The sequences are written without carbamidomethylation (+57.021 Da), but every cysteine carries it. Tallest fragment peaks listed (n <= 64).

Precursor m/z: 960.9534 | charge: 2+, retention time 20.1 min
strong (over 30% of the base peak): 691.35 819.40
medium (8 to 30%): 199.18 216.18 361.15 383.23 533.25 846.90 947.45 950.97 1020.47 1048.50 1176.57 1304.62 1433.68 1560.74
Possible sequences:
#1 M[Oxidation]GGVQQQQTQQPYQQR (probable)
PTMs: oxidation on M1 | Formula: C78H125N27O28S | Calculated monoisotopic mass: 1919.8908 Da | Explained intensity: 74% | Neutral mass: 1919.892 Da | Order not shown by the fragments: M1-V4, P12-R16
Peak labels: b4 361.15, y5 691.35, y6 819.40, y7 947.45, y8 1048.50, y9 1176.57, y10 1304.62, y12 1560.74

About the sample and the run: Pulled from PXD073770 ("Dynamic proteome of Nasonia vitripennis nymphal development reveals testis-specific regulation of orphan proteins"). The sample was taken from Nasonia vitripennis. The protein sample was treated with trypsin for digestion. Mass spectrometer used: Q Exactive HF.